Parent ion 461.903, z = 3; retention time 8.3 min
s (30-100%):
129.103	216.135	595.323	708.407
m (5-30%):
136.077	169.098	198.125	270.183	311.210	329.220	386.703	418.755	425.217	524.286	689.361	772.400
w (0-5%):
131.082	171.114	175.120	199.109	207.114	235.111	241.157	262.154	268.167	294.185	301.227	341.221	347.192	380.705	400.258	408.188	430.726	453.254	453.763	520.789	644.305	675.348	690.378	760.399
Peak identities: 675.348 y6; 772.400 y7; 386.703 y7++; 129.103 y1-H2O
Call: EGGTPAVPGEEGRK [about even]
Probable second peptide in the scan: SKIAVYSR, 2+, precursor 462.27. Ions: 175.120 y1; 216.135 b2; 329.220 b3; 400.258 b4; 425.217 y3; 524.286 y4; 595.323 y5; 708.407 y6

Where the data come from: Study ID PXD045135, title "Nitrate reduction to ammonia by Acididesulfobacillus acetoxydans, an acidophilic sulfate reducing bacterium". Sample species: Acididesulfobacillus acetoxydans. Recorded for this sample: strain: DSM 29876; material: cells; medium: anoxic basal medium with glycerol and yeast extract; time: mid-exponential phase; treatment: sulfate as electron acceptor (20 mM sulfate). The peptides result from digestion with trypsin. Spectra were acquired by HCD fragmentation; the instrument was Orbitrap Exploris 480.